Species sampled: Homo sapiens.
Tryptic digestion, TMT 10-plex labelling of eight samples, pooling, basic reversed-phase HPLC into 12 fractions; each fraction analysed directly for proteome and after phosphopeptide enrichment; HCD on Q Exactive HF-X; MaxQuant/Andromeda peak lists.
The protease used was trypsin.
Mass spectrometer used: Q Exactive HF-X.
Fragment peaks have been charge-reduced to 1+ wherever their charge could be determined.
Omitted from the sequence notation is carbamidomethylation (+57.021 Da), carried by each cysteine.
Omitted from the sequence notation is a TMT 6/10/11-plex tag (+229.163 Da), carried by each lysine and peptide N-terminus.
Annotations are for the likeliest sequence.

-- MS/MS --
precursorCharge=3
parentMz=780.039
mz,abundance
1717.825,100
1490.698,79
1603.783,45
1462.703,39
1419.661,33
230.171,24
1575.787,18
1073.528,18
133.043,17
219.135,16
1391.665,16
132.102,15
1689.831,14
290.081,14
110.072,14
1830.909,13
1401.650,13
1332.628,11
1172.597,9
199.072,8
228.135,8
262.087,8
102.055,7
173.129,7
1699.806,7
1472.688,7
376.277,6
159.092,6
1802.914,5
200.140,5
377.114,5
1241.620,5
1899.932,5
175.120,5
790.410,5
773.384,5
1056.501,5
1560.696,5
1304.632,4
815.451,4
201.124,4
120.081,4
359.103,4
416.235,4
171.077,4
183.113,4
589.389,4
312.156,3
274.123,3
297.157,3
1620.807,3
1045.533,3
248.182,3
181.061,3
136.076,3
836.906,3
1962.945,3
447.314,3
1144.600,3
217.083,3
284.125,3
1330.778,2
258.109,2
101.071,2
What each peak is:
- y1, 132.102
- y2, 219.135
- b2, 416.235
- b5, 790.410
- b8, 1073.528
- b9, 1172.597
- b10, 1332.628
- b11, 1419.661
- b12, 1490.698
- b13, 1603.783
- b14, 1717.825
- b15, 1830.909
- y2-H2O, 201.124
- b5-NH3, 773.384
- b8-NH3, 1056.501
- b11-H2O, 1401.650
- b12-H2O, 1472.688
- b14-H2O, 1699.806
- a8, 1045.533
- a9, 1144.600
- a10, 1304.632
- a11, 1391.665
- a12, 1462.703
- a13, 1575.787
- a14, 1689.831
- a15, 1802.914
- internal-ES-H2O, 199.072
- internal-LN-CO, 200.140
- internal-ES, 217.083
- internal-LN, 228.135
- internal-CE-CO, 262.087
- internal-LC, 274.123
- internal-PGE, 284.125
- internal-CE, 290.081
- internal-CES-H2O, 359.103
- internal-CES, 377.114
- imm E, 102.055
- imm C(cam), 133.043
- cleaved tag, 230.171
ID: GEMSRPGEVCSALNLCESL
How sure: 0.99
Modified residues: only the fixed ones; Elemental formula: C92[13C]4H161N26[15N]O34S3; Theoretical neutral mass: 2337.0966 Da; Protein's organism: Homo sapiens; Stretches of unproven order: G1-E2, M3-R5, P6-E8, C16-E17